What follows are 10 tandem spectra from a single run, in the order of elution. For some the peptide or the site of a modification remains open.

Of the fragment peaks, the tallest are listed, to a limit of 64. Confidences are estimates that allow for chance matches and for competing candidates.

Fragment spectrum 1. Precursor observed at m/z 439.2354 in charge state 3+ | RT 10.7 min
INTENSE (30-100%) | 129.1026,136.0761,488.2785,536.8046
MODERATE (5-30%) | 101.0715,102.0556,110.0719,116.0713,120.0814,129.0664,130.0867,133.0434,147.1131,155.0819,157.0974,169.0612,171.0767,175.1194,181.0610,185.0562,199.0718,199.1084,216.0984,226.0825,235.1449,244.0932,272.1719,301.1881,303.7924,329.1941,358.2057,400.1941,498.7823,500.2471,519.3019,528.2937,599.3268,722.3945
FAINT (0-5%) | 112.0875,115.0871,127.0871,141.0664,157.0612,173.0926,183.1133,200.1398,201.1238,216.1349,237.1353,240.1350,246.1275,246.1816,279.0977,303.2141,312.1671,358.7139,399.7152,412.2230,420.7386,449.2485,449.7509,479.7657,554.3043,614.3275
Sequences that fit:
  NEPPRPAPQPGR - 0.90
Precursor mass error: +3.9 ppm
Bond coverage: 6 of 11
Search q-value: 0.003
Peak labels:
y1 175.1194
y3 329.1941
y5 554.3043
y7 722.3945
y9^2+ 488.2785
y10^2+ 536.8046
y10^3+ 358.2057
b2 244.0932
y3-NH3 312.1671
y9-NH3^2+ 479.7657
y10-NH3^2+ 528.2937
b2-H2O 226.0825
a2 216.0984
int(PPRPA) 519.3019
immonium Q 101.0715
immonium E 102.0556
immonium R-NH3 112.0875

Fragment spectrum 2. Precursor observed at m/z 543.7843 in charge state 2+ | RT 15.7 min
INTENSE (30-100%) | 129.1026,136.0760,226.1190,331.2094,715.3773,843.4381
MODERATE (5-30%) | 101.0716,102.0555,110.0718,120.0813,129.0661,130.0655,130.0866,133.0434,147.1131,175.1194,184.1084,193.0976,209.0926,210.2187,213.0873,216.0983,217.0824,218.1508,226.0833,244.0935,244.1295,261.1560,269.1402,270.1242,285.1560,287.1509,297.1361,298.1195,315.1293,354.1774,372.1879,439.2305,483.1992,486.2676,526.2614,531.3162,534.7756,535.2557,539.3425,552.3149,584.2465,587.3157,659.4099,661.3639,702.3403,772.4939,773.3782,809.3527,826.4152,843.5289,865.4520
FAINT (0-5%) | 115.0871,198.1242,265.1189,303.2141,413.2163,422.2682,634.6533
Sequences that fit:
  DKQYIYTR - 0.95
Precursor mass error: +3.2 ppm
Bond coverage: 6 of 7
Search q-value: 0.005
Peak labels:
y1 175.1194
y3 439.2305
y4 552.3149
y5 715.3773
y6 843.4381
y7^2+ 486.2676
b2 244.1295
b3 372.1879
b4 535.2557
y6-NH3 826.4152
y6-H2O^2+ 413.2163
b2-H2O 226.1190
b3-H2O 354.1774
precursor-H2O^2+ 534.7756
immonium Q 101.0716
immonium Y 136.0760
Apparently also in the isolation window: NEALKAEIAK/2 at m/z 543.81, with y1 147.1131, y2 218.1508, b2 244.0935, b3 315.1293, y5 531.3162, y6 659.4099, y7 772.4939, y8 843.5289

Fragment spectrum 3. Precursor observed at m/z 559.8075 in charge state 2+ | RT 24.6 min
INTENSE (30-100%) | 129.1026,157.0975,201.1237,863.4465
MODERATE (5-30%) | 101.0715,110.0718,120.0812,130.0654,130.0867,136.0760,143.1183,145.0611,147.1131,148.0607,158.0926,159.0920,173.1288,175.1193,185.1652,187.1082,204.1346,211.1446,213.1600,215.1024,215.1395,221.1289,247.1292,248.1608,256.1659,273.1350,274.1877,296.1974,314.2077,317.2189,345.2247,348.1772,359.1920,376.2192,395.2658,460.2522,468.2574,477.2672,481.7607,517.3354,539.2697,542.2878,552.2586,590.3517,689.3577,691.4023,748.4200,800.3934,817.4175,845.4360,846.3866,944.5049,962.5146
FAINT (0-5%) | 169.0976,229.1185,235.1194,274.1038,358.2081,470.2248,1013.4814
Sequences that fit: no reliable match

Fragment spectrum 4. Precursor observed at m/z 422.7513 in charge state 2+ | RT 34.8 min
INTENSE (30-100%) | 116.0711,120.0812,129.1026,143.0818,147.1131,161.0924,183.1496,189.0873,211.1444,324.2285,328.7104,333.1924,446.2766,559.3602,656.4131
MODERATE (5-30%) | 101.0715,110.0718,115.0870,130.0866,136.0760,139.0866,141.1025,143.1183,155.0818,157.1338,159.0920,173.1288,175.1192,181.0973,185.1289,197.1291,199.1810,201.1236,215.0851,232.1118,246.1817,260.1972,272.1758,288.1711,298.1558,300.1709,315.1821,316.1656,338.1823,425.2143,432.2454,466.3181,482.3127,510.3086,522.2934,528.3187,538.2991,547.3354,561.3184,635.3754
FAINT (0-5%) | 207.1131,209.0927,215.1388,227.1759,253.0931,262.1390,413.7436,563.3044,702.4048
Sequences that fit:
  STPIIWK - 0.85
Precursor mass error: +3.1 ppm
Bond coverage: 5 of 6
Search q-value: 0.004
Peak labels:
y1 147.1131
y2 333.1924
y3 446.2766
y4 559.3602
y5 656.4131
y5^2+ 328.7104
b2 189.0873
y1-H2O 129.1026
y1-NH3 130.0866
y2-H2O 315.1821
y2-NH3 316.1656
a2 161.0924
precursor-H2O^2+ 413.7436
int(PI-CO) 183.1496
int(II-CO) 199.1810
int(PI) 211.1444
int(II) 227.1759
int(IW-CO) 272.1758
int(IW) 300.1709
int(PII) 324.2285
int(PIIW) 510.3086
immonium W 159.0920

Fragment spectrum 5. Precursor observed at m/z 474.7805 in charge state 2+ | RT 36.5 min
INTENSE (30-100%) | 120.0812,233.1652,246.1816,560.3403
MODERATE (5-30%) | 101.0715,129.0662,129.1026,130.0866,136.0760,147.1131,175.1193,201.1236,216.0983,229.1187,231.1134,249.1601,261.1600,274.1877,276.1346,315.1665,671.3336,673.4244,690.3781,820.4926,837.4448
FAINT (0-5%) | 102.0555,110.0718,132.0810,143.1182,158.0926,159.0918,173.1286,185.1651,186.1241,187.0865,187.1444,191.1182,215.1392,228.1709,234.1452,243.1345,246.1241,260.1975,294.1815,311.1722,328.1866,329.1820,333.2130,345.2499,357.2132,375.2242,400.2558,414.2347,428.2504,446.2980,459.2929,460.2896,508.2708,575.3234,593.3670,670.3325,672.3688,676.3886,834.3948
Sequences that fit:
  GAFITNVVK - 0.98
Precursor mass error: +2.6 ppm
Bond coverage: 7 of 8
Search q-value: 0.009
Peak labels:
y1 147.1131
y2 246.1816
y3 345.2499
y4 459.2929
y5 560.3403
y6 673.4244
y7 820.4926
b2 129.0662
b3 276.1346
y1-H2O 129.1026
y1-NH3 130.0866
y2-H2O 228.1709
a2 101.0715
int(IT-CO) 187.1444
int(IT) 215.1392
int(TN) 216.0983
int(FI-CO) 233.1652
int(FI) 261.1600
int(ITN-H2O) 311.1722
int(TNV) 315.1665
int(ITN) 329.1820
int(TNVV) 414.2347
int(ITNV) 428.2504
immonium F 120.0812

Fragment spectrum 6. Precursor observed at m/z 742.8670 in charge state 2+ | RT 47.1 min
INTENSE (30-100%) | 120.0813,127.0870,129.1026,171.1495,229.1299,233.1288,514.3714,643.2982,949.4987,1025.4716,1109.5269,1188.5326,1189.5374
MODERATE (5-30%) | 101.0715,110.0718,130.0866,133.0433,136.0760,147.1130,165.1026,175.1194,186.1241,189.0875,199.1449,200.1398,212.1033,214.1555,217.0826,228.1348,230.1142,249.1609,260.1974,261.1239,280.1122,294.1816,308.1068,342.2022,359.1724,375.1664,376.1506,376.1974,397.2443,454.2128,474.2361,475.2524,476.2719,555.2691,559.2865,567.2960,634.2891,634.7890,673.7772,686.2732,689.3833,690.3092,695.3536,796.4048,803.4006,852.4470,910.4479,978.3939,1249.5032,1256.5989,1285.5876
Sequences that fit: unknown

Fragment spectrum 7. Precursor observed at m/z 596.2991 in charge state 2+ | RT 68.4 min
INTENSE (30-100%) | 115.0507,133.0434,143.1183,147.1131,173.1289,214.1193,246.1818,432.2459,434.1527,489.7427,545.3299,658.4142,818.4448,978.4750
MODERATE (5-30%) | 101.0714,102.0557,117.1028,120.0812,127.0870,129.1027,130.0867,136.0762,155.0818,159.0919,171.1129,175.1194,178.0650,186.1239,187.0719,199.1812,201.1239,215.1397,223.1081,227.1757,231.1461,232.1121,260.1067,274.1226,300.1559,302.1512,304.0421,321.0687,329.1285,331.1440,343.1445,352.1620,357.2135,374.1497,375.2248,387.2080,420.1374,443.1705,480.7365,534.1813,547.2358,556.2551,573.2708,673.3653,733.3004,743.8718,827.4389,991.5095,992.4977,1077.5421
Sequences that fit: unknown

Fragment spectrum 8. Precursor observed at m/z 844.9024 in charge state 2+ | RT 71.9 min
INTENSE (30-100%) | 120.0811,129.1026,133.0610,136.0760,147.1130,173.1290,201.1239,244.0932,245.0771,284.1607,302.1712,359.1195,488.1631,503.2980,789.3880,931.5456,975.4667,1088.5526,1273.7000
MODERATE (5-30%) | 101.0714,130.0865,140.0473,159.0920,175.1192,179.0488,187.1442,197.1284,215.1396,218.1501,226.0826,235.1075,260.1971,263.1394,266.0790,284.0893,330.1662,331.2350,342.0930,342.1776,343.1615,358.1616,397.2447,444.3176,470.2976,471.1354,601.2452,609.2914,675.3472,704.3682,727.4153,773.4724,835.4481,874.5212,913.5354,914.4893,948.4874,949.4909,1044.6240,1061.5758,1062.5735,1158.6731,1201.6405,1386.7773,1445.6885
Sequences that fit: no peptide assigned

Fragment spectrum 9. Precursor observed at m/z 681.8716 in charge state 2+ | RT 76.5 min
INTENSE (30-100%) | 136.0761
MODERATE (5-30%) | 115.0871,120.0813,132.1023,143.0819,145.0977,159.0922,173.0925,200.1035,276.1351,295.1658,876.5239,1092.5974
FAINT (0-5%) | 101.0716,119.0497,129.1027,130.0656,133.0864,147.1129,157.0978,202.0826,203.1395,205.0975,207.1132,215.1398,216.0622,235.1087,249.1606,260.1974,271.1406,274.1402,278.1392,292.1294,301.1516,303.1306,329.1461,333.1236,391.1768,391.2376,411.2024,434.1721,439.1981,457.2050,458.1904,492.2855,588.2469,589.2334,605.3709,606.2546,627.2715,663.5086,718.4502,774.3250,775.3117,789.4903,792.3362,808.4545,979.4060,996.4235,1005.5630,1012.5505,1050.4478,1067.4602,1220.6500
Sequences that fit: not identified

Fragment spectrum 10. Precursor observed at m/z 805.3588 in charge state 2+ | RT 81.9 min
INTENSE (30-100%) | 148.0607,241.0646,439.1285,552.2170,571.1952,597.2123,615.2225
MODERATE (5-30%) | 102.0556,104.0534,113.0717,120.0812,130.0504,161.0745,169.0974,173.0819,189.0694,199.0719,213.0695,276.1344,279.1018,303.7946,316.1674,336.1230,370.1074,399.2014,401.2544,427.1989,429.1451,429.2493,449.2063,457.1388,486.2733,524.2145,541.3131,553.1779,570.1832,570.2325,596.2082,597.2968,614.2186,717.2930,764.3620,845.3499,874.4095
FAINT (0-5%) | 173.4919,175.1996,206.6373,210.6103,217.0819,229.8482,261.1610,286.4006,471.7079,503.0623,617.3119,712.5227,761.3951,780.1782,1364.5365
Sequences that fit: no reliable match

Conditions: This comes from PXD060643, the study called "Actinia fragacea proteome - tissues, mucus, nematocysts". The origin of the sample is Actinia fragacea. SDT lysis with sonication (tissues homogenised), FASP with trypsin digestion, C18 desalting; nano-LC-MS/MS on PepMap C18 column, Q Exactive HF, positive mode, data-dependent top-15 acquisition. Conditions of this sample: extract: SDT buffer protein extract, trypsin digest. The protease here was trypsin. MS2 spectra: HCD, acquired on Q Exactive HF.